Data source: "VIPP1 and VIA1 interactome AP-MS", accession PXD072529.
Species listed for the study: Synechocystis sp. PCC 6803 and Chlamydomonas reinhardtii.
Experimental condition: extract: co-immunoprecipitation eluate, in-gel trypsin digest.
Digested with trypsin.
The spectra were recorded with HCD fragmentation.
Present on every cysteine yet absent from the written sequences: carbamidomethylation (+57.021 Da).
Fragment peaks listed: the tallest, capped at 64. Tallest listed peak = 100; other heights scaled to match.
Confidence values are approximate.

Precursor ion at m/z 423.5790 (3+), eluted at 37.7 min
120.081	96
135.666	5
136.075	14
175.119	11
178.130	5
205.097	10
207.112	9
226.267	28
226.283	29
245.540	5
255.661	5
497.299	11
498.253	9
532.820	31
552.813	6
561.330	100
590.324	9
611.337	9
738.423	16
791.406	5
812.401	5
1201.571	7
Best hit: FGAVRPQPLQR (confidence 99%)
Modifications: none
Calculated mass: 1267.7149 Da
Matched intensity: 66%
Cleavages seen: 5 of 10
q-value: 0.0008
Species: Chlamydomonas reinhardtii
Assigned peaks:
120.081	96 <Imm-F>
135.666	5 <unassigned>
136.075	14 <unassigned>
175.119	11 <y1>
178.130	5 <unassigned>
205.097	10 <b2>
207.112	9 <unassigned>
226.267	28 <unassigned>
226.283	29 <unassigned>
245.540	5 <unassigned>
255.661	5 <unassigned>
497.299	11 <y8 2+>
498.253	9 <unassigned>
532.820	31 <y9 2+>
552.813	6 <y10-NH3 2+>
561.330	100 <y10 2+>
590.324	9 <unassigned>
611.337	9 <unassigned>
738.423	16 <y6>
791.406	5 <unassigned>
812.401	5 <unassigned>
1201.571	7 <unassigned>